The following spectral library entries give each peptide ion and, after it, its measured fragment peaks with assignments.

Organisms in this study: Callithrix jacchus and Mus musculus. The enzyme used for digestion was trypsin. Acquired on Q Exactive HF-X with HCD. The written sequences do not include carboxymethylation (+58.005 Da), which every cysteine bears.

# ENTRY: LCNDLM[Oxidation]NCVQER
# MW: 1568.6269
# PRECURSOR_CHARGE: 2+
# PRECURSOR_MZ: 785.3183
| n | MZ | Height | Ion |
| ----- | ----- | ----- | ----- |
| 1 | 126.05 | 53 |  |
| 2 | 129.10 | 22 |  |
| 3 | 134.03 | 7 |  |
| 4 | 136.08 | 16 |  |
| 5 | 138.05 | 79 |  |
| 6 | 144.07 | 12 |  |
| 7 | 147.11 | 10 |  |
| 8 | 168.07 | 37 |  |
| 9 | 175.12 | 18 | y1 |
| 10 | 183.15 | 43 |  |
| 11 | 186.08 | 38 |  |
| 12 | 204.09 | 83 |  |
| 13 | 211.14 | 24 |  |
| 14 | 212.56 | 10 |  |
| 15 | 231.10 | 9 |  |
| 16 | 247.11 | 30 | a2 |
| 17 | 259.09 | 29 |  |
| 18 | 275.11 | 19 | b2 |
| 19 | 304.16 | 10 | y2 |
| 20 | 338.13 | 21 |  |
| 21 | 356.14 | 14 |  |
| 22 | 391.09 | 12 |  |
| 23 | 432.22 | 16 | y3 |
| 24 | 450.26 | 22 |  |
| 25 | 499.32 | 29 |  |
| 26 | 504.17 | 12 | b4 |
| 27 | 531.28 | 10 | y4 |
| 28 | 670.39 | 22 |  |
| 29 | 692.30 | 11 | y5 |
| 30 | 806.34 | 28 | y6 |
| 31 | 889.38 | 16 | y7-CH4SO |
| 32 | 899.52 | 100 |  |
| 33 | 953.38 | 22 | y7 |
| 34 | 1002.46 | 9 | y8-CH4SO |
| 35 | 1066.46 | 9 | y8 |
| 36 | 1102.60 | 24 |  |
| 37 | 1109.66 | 26 |  |
| 38 | 1231.53 | 7 | y10-CH4SO |
| 39 | 1349.73 | 17 |  |
| 40 | 1367.74 | 35 |  |
Probability: 0.99